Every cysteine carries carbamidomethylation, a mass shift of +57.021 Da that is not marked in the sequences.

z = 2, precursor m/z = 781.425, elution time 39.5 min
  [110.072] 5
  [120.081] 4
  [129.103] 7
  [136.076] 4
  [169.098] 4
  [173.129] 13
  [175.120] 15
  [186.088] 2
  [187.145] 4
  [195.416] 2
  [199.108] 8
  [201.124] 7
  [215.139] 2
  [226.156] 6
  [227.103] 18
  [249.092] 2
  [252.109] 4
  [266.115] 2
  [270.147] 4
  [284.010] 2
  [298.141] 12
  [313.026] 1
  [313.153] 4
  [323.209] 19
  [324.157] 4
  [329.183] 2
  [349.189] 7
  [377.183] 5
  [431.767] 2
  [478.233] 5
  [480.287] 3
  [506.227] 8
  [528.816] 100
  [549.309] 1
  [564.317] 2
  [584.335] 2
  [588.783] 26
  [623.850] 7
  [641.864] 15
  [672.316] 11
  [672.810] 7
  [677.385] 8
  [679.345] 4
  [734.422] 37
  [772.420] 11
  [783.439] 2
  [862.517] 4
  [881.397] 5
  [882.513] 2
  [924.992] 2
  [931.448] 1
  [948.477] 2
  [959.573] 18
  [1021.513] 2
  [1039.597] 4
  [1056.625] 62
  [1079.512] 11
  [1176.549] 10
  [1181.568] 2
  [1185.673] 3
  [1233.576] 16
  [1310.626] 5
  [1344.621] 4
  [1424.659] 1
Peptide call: [Gln->pyro-Glu]-QPAPEPPKPYSLVR (firm, 99%)
PTMs: cyclisation to pyroglutamate on the N-terminus | Molecular formula: C73H112N18O20 | Source protein: Serine/arginine repetitive matrix protein 2 (SRRM2, Q9UQ35) | Organism: Homo sapiens
Peak identities: 136.076 imm Y, 169.098 internal PA, 173.129 internal SL-CO, 175.120 y1+, 199.108 internal PE-CO, 201.124 internal SL, 226.156 internal PK, 227.103 internal PE, 298.141 internal APE, 323.209 internal PPK, 324.157 internal PEP, 349.189 a4+, 377.183 b4+, 431.767 y7++, 478.233 a5+, 480.287 y8++, 506.227 b5+, 528.816 y9++, 549.309 internal PEPPK, 584.335 y10-H2O++, 641.864 y11++, 677.385 y12++, 734.422 y6+, 772.420 prec-H2O++, 862.517 y7+, 959.573 y8+, 1039.597 y9-NH3+, 1056.625 y9+, 1185.673 y10+

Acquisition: The sample under study is from Homo sapiens. Digestion protease: trypsin. The fragmentation method was HCD.